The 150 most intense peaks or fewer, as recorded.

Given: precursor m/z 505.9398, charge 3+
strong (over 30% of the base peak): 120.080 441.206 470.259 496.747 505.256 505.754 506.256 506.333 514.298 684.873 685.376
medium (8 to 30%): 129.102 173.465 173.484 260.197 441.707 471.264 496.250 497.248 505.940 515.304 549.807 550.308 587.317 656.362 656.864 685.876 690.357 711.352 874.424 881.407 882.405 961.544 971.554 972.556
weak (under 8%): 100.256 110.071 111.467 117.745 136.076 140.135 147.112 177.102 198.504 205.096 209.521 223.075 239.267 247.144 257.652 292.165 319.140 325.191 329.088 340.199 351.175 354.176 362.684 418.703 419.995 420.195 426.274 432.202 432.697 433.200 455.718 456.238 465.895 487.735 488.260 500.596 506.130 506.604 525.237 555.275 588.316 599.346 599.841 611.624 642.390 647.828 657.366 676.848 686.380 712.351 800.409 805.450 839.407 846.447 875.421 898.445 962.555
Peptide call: FGNVHGVYKPGNVK [very strong]
Modified residues: none
Calculated monoisotopic mass: 1514.7994 Da
Precursor error: -1.2 ppm
Matched intensity: 35%
Peptide ends: one end was not made by the enzyme
Stretches of unproven order: G6-V7, P10-V13
Fragment assignments: [(110.071, "imm(H)"), (120.080, "imm(F)"), (129.102, "y(1)-H2O"), (136.076, "imm(Y)"), (147.112, "y(1)"), (177.102, "a(2)"), (205.096, "b(2)"), (257.652, "y(5) 2+"), (319.140, "b(3)"), (351.175, "internal-NVH"), (505.940, "parent 3+"), (514.298, "y(5)"), (515.304, "y(5) iso1"), (549.807, "y(10) 2+"), (550.308, "y(10) 2+ iso1"), (555.275, "b(5)"), (599.346, "y(11) 2+"), (642.390, "y(6)"), (656.362, "y(12) 2+"), (656.864, "y(12) 2+ iso1"), (657.366, "y(12) 2+ iso2"), (676.848, "b(13)-NH3 2+"), (684.873, "y(13) 2+"), (685.376, "y(13) 2+ iso1"), (685.876, "y(13) 2+ iso2"), (686.380, "y(13) 2+ iso3"), (711.352, "b(7)"), (712.351, "b(7) iso1"), (805.450, "y(7)"), (874.424, "b(8)"), (875.421, "b(8) iso1"), (961.544, "y(9)"), (962.555, "y(9) iso1")]

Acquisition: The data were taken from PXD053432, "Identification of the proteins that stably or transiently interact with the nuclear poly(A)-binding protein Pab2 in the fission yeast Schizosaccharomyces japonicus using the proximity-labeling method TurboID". Organism(s): Schizosaccharomyces japonicus. Sample details: material: vegetative cells; genotype: Pab2-TurboID fusion; treatment: bait: Pab2-TurboID proximity labeling; extract: streptavidin enrichment of biotinylated proteins. Protease for the digest: trypsin. The spectra come from Orbitrap Fusion, and fragmentation was by HCD.